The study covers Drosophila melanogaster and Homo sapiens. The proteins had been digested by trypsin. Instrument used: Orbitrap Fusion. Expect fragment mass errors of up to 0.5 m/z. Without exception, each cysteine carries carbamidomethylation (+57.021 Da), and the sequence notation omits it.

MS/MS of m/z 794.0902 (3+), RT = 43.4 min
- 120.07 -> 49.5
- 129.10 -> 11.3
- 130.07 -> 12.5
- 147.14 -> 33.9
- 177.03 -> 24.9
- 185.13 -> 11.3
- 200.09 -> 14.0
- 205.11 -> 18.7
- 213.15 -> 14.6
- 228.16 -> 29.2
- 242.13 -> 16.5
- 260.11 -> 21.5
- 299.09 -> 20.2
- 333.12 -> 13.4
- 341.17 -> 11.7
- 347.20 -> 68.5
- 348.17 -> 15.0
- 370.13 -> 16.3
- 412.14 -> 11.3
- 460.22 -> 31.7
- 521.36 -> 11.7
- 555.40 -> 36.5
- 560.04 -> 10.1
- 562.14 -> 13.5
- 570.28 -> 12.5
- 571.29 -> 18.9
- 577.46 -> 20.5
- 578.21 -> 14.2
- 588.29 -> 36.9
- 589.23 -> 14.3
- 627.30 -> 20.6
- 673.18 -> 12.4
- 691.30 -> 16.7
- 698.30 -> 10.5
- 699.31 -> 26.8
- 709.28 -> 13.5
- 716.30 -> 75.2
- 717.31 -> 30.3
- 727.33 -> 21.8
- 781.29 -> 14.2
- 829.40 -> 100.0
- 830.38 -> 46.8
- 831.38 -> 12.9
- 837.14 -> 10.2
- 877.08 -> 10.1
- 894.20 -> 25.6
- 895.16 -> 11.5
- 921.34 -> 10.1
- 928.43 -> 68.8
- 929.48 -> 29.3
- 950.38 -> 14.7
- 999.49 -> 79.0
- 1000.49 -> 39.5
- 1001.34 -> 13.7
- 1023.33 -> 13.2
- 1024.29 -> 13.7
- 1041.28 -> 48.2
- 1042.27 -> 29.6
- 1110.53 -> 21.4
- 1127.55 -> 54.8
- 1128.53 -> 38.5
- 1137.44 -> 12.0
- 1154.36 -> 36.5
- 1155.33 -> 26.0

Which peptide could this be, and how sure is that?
{"GFQGEM(ox)DLFLVQAVLQQLSLK": "near certain"}

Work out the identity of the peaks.
y7	829.40
y9	999.49
y6	716.30
y8	928.43
y3	347.20
y10	1127.55
immonium F	120.07
b9	1041.28
y7+i	830.38
y9+i	1000.49
y10+i	1128.53
y5	588.29
b10	1154.36
y1	147.14
y4	460.22
y6+i	717.31
b9+i	1042.27
y8+i	929.48
y6-17	699.31
b10+i	1155.33
b8	894.20
a2	177.03
y2	260.11
y10-17	1110.53
b11^2	627.30
b2	205.11
b12^2	691.30
y5+i	589.23
b7	781.29
b9-17 or y18^2	1024.29
b3	333.12
b9-18	1023.33
y5-18	570.28
b8+i	895.16
y6-18	698.30

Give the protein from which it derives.
Golgi to ER traffic protein 4 homolog (CG9853, Q9VN19, Drosophila melanogaster), residues 190 to 210.